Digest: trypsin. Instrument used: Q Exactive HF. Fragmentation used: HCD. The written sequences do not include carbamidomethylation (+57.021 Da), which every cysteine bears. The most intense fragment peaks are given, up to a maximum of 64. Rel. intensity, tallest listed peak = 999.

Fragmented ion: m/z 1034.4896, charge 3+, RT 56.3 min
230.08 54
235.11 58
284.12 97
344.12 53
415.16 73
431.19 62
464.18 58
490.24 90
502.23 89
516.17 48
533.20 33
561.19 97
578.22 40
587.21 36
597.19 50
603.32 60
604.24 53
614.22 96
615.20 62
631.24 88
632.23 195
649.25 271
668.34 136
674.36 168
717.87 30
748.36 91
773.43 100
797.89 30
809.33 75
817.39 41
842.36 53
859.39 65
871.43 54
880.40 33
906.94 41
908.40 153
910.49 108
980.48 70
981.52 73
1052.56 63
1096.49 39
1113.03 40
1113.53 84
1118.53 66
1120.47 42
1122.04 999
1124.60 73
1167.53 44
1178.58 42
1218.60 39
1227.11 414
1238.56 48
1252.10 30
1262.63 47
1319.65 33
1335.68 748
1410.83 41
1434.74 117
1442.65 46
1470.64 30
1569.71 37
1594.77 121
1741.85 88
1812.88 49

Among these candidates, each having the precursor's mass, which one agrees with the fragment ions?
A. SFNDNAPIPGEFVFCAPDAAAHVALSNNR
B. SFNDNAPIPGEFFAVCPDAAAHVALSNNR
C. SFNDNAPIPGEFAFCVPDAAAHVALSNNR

C, namely SFNDNAPIPGEFAFCVPDAAAHVALSNNR.

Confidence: secure, 99%
Peak annotations: y4 (490.24), y5 (603.32), y6 (674.36), y7 (773.43), y8 (910.49), y9 (981.52), y10 (1052.56), y13 (1335.68), y13²⁺ (668.34), y14 (1434.74), y14²⁺ (717.87), y15 (1594.77), y15²⁺ (797.89), y16 (1741.85), y16²⁺ (871.43), y17 (1812.88), y17²⁺ (906.94), y18²⁺ (980.48), y21²⁺ (1122.04), y22²⁺ (1178.58), y23²⁺ (1227.11), y24²⁺ (1262.63), y25²⁺ (1319.65), b2 (235.11), b4 (464.18), b5 (578.22), b6 (649.25), y21-H2O²⁺ (1113.03), y21-NH3²⁺ (1113.53), y23-NH3²⁺ (1218.60), b5-NH3 (561.19), b6-H2O (631.24), b6-NH3 (632.23), b8-NH3 (842.36), int ND (230.08), int PGE (284.12), int NDN (344.12), int NDNA (415.16), int PGEF (431.19), int PGEFA (502.23)